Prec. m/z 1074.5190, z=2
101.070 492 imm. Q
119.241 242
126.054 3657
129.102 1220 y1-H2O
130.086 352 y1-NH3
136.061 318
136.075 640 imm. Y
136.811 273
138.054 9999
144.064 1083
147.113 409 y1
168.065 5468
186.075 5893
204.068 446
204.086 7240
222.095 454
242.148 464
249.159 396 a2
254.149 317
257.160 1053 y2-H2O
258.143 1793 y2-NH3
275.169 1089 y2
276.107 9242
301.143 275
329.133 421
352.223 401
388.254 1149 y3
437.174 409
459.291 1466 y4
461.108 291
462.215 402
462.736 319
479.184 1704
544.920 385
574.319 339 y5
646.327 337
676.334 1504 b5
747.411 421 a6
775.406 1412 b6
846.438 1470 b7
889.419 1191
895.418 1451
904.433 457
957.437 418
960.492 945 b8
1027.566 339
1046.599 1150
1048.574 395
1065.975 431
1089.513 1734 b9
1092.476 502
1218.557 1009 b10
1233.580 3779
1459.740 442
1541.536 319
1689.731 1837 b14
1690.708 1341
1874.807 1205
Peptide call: YIRNEVANEENNQDALQK
ID confidence: confident
PTMs: none; Calculated monoisotopic mass: 2147.0243 Da; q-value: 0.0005; Source protein: Large ribosomal subunit protein bL17 (rplQ, P20277); Precursor neutral mass: 2147.023 Da; Order not fixed by the main ion series: Y1-E5, N11-Q13

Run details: Organism(s): Bacillus subtilis subsp. subtilis str. 168. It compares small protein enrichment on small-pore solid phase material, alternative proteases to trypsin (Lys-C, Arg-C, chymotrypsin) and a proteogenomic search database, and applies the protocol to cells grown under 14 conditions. Sample conditions: strain: 168 trp+; material: cells (intracellular proteins); extract: Lys-C digest; method: Q Exactive, HCD. Digest: trypsin. For these spectra the fragmentation method was HCD.